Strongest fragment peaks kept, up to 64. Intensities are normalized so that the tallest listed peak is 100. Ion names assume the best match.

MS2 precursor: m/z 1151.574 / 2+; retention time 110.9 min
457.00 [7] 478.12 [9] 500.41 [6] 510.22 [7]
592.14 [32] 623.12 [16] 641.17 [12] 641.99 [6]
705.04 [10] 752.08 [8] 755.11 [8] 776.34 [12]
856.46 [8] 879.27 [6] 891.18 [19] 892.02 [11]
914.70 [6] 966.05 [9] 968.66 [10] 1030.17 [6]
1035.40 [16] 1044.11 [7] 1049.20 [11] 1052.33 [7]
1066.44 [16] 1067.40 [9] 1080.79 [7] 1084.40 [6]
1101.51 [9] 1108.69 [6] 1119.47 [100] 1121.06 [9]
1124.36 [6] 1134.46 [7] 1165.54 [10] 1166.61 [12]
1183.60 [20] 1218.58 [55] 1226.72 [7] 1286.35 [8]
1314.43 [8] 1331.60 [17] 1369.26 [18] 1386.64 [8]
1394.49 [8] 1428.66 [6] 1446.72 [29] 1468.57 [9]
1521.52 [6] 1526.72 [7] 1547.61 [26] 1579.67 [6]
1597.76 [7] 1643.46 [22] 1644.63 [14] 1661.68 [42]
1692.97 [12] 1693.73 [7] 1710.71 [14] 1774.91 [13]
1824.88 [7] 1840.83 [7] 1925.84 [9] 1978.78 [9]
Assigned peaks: 457.00 b_4; 478.12 y_4; 500.41 a_5; 510.22 b_5-H2O; 592.14 y_5; 623.12 b_6-H2O; 641.17 b_6; 641.99 b_6 M+1; 705.04 y_6; 776.34 y_7; 856.46 b_8; 891.18 y_8; 892.02 y_8 M+1; 1035.40 y_18-H2O²⁺; 1066.44 b_10-H2O; 1067.40 b_10-H2O M+1; 1084.40 b_10; 1101.51 y_9-H2O or y_19²⁺; 1119.47 y_9; 1165.54 b_11-H2O; 1166.61 b_11-NH3; 1183.60 b_11; 1218.58 y_10; 1314.43 y_11-NH3; 1331.60 y_11; 1394.49 b_12-NH3; 1428.66 y_12-H2O; 1446.72 y_12; 1526.72 b_13; 1547.61 y_13; 1579.67 b_14-H2O; 1597.76 b_14; 1661.68 y_14; 1692.97 b_15-H2O; 1710.71 b_15; 1774.91 y_15; 1824.88 b_16; 1925.84 b_17; 1978.78 b_18-H2O
Possible identities:
1. TILEALNTDLVC[Nethylmaleimide]DAINTAMR [high]
Modified residues: N-ethylmaleimide on C12; Molecular formula: C97H164N26O34S2; Intensity explained: 74%; Bond coverage: 14 of 19; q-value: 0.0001

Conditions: Digestion enzyme: trypsin. Instrument = Orbitrap Fusion Lumos; fragmentation = CID. Expect fragment mass errors of up to 0.5 m/z.